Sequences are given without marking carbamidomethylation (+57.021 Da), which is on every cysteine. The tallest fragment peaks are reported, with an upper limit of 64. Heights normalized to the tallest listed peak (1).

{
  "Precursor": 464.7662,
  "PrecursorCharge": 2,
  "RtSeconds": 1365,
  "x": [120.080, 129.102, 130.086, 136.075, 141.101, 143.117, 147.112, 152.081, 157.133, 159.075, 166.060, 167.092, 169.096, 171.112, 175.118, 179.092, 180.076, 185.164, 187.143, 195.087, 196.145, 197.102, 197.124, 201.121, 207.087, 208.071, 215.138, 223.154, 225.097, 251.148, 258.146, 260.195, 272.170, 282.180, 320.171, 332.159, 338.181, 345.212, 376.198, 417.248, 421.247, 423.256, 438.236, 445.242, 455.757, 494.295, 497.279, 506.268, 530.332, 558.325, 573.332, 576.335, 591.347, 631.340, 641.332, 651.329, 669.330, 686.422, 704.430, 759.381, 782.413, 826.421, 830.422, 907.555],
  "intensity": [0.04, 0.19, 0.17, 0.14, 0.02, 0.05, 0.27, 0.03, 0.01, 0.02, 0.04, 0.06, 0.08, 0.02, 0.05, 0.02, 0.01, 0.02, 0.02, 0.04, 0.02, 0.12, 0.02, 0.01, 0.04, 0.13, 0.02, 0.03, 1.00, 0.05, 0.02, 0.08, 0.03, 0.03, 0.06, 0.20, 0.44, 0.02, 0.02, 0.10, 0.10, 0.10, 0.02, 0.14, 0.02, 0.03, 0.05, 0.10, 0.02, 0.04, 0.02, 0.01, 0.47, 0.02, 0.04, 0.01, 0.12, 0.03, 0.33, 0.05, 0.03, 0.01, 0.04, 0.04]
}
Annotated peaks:
147.112 y1 +K
260.195 y2 +L
423.256 y3 +Y
494.295 y4 +A
591.347 y5 +P
704.430 y6 +L
421.247 y7^2+ +H
225.097 b2 +SH
338.181 b3 +L
506.268 b5 +PA
669.330 b6 +Y
782.413 b7 +L
129.102 y1-H2O
130.086 y1-NH3
207.087 b2-H2O
320.171 b3-H2O
197.102 a2
641.332 a6
455.757 p-H2O^2+
141.101 int. PA-CO
169.096 int. PA
223.154 int. HL-CO
251.148 int. HL
282.180 int. LPA
332.159 int. PAY
445.242 int. LPAY
136.075 immonium Y
Peptide call: SHLPAYLK
Reliability: 99%
Mods: none
Formula: C44H69N11O11
Theoretical neutral mass: 927.5178 Da
Precursor mass error: +0.0 ppm
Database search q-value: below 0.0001
Observed mass: 927.518 Da

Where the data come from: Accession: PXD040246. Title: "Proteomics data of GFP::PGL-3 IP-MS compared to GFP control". Taxon: Caenorhabditis elegans. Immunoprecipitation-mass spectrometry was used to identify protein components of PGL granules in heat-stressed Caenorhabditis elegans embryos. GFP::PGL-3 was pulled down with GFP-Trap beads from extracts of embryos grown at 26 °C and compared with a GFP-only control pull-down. Recorded for this sample: material: embryos; treatment: heat stress (26 °C); extract: GFP-Trap immunoprecipitation. The digestion used trypsin. Instrument: Orbitrap Exploris 480 (fragmentation by HCD).